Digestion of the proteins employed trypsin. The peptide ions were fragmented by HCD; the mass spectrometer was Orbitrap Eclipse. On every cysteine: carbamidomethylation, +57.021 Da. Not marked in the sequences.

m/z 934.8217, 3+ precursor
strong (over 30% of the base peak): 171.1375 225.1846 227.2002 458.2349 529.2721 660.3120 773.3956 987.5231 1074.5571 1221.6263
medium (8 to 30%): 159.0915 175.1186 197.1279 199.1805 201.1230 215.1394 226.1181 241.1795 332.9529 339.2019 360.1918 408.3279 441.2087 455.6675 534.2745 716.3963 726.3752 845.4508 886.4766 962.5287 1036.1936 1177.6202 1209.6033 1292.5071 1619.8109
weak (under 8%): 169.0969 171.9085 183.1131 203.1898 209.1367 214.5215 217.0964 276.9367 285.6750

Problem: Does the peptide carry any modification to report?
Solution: No reportable modification.

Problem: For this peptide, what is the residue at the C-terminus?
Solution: Arginine [R].

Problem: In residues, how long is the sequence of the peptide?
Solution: The peptide has 26 residues.

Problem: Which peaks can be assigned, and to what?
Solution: y1+ +R 175.1186, y4+ +PGE 458.2349, y5+ +A 529.2721, y6+ +M 660.3120, y7+ +I 773.3956, y8+ +L 886.4766, y9+ +T 987.5231, y10+ +S 1074.5571, y11+ +F 1221.6263, b2+ +LT 215.1394, b6+ 716.3963, b8+ +FV 962.5287, b11+ +AGS 1177.6202, y4-NH3+ 441.2087, b2-H2O+ 197.1279, b3-H2O+ 360.1918, b7-H2O+ 845.4508, internal-AP 169.0969, internal-PQ 226.1181, internal-PQI 339.2019

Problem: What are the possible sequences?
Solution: LTYPQIFVAGSFSGLFSTLIMAPGER (99%)

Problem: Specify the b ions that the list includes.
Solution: b2, b6, b8 and b11.

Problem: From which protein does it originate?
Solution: Congested-like trachea protein (colt, Q9VQG4), residues 113 to 138.

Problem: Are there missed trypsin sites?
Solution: Zero.

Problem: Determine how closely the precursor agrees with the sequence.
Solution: Since the calculated m/z is 934.8227, the error works out to -1.1 ppm.